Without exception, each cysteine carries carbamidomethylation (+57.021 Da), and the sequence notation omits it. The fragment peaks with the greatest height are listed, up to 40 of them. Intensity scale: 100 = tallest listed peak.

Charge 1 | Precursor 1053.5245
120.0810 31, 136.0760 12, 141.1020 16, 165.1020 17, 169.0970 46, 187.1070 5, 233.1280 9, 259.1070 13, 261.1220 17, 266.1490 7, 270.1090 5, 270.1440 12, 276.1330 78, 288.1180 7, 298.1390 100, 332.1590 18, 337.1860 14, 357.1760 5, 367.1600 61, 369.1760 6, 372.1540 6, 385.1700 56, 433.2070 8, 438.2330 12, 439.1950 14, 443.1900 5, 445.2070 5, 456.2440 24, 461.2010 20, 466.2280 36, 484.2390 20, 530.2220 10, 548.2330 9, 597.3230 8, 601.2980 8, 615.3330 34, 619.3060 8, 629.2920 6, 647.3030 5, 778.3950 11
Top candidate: FQYPAESVL [85%]
Mods: none; Chemical formula: C50H72N10O15; Monoisotopic mass: 1052.5179 Da; Mass error: -0.6 ppm; Share of listed intensity explained: 53%; Cleavages seen: 2 of 8; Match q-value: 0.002; Protein: NAD(P)H dehydrogenase [quinone] 1 (NQO1, P15559); Location: 66-74; Order not fixed by the main ion series: F1-Q2, P4-L9
Fragment matches:
120.0810 31 Imm-F, 136.0760 12 Imm-Y, 141.1020 16 n/a, 165.1020 17 n/a, 169.0970 46 n/a, 187.1070 5 n/a, 233.1280 9 n/a, 259.1070 13 n/a, 261.1220 17 n/a, 266.1490 7 n/a, 270.1090 5 internal-AES-H2O, 270.1440 12 n/a, 276.1330 78 b2, 288.1180 7 internal-AES, 298.1390 100 internal-PAE, 332.1590 18 internal-YPA, 337.1860 14 n/a, 357.1760 5 n/a, 367.1600 61 n/a, 369.1760 6 n/a, 372.1540 6 n/a, 385.1700 56 internal-PAES, 433.2070 8 n/a, 438.2330 12 n/a, 439.1950 14 b3, 443.1900 5 n/a, 445.2070 5 n/a, 456.2440 24 n/a, 461.2010 20 internal-YPAE, 466.2280 36 n/a, 484.2390 20 internal-PAESV, 530.2220 10 n/a, 548.2330 9 n/a, 597.3230 8 y6-H2O, 601.2980 8 n/a, 615.3330 34 y6, 619.3060 8 n/a, 629.2920 6 n/a, 647.3030 5 n/a, 778.3950 11 y7

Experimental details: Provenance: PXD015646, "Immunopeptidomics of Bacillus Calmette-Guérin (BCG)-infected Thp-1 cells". Sample details: organism: Homo sapiens infected with Mycobacterium bovis BCG; strain: THP-1; material: macrophage-like cells (PMA-differentiated); treatment: infection with BCG-GFP; extract: HLA class I-bound peptides (W6/32 immunoprecipitation); fraction: pooled even HPLC fractions. The analysis was done without digesting the sample with a protease. The spectra were recorded on Orbitrap Fusion Lumos.